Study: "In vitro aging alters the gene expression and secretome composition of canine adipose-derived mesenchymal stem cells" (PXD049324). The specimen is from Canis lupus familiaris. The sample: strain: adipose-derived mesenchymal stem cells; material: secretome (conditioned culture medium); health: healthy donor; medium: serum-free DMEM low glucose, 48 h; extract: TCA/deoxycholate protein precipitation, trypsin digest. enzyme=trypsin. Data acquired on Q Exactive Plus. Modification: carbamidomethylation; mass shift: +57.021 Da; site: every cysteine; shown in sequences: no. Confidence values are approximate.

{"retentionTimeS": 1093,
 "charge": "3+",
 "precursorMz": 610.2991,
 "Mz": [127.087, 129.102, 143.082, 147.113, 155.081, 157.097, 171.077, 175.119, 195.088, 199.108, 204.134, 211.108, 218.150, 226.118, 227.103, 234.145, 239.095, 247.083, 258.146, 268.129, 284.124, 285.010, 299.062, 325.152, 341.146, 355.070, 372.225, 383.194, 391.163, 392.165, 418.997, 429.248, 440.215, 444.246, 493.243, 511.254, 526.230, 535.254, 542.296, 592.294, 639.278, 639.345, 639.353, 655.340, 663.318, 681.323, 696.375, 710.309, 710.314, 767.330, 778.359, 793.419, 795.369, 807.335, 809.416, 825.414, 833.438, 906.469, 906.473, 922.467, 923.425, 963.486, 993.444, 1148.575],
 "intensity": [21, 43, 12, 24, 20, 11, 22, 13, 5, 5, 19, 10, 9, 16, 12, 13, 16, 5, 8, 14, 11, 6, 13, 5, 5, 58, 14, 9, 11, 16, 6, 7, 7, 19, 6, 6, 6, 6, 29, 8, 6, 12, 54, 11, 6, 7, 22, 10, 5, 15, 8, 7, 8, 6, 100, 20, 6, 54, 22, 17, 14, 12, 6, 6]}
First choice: VGP(+15.99)P(+15.99)GPSGNAGPP(+15.99)GPP(+15.99)GPAGK
Match probability: 65%
Other possibilities: VGPP(+15.99)GP(+15.99)SGNAGPP(+15.99)GPP(+15.99)GPAGK (confidence 5%); something unlisted (confidence 30%)
The doubt is over which residue is modified.
Measured neutral mass: 1827.875 Da
Peak assignments for the leading candidate:
y9	809.416
y10	906.469
a2	129.102
y6	542.296
y1	147.113
y8	696.375
internal-GP(+15.99)	171.077
internal-GP-CO	127.087
internal-GP	155.081
y2	204.134
internal-AGP	226.118
b11	923.425
internal-P(+15.99)GP	268.129
y4	372.225
y7	639.345
y11	963.486
internal-P(+15.99)P(+15.99)	227.103
internal-GP(+15.99)-CO	143.082
b2	157.097
internal-GP(+15.99)P(+15.99)	284.124
internal-PP(+15.99)	211.108
b4	383.194
b9	795.369
y3-NH3	258.146
y5	429.248
b5	440.215
b8	681.323
b8-H2O	663.318
internal-PP(+15.99)GPP(+15.99)G	535.254
internal-P(+15.99)GPSGN	526.230
internal-PP(+15.99)GPAG	493.243
y13	1148.575
internal-P(+15.99)P(+15.99)-CO	199.108
internal-GPP(+15.99)G	325.152
internal-GP(+15.99)P(+15.99)G	341.146